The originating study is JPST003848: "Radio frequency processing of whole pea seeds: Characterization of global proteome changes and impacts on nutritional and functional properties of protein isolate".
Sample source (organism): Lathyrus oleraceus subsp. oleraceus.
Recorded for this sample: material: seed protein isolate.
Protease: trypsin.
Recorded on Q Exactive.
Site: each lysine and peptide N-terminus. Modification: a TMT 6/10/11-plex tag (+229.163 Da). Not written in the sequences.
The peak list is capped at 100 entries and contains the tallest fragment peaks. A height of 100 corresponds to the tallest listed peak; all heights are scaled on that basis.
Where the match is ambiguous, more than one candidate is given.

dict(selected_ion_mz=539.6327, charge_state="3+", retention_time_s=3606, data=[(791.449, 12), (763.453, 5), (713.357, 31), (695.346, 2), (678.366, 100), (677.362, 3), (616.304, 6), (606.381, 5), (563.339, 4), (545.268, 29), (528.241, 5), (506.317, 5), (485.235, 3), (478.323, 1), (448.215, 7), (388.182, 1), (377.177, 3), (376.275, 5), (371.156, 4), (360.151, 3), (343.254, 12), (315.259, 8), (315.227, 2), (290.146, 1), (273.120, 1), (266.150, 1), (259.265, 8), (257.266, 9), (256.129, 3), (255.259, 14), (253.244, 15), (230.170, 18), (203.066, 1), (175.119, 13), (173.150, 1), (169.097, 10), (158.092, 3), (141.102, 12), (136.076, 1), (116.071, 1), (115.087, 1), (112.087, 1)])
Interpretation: IYGDIIPAPASDR
Estimated confidence: almost certain, 99%
Alternative assignments: n/a
Mods: only the fixed ones; Elemental formula: C70[13C]4H118N17[15N]O22; Monoisotopic mass: 1615.8773 Da; Precursor error: -0.6 ppm; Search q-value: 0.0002; Protein's organism: Pisum sativum; Stretches of unproven order: none
Fragment ions: 678.366 b4; 713.357 y7; 545.268 y5; 230.170 whole tag; 175.119 y1; 343.254 b1; 141.102 PA-CO internal; 791.449 b5; 169.097 PA internal; 315.259 a1; 448.215 y4; 616.304 y6; 528.241 y5-NH3; 763.453 a5; 506.317 b2; 371.156 PASD internal; 563.339 b3; 377.177 y3; 256.129 PAS internal; 360.151 y3-NH3; 158.092 y1-NH3; 695.346 y7-H2O; 273.120 y2-NH3; 136.076 Y immonium; 266.150 PAP internal; 112.087 R-NH3 immonium; 478.323 a2; 290.146 y2; 203.066 SD internal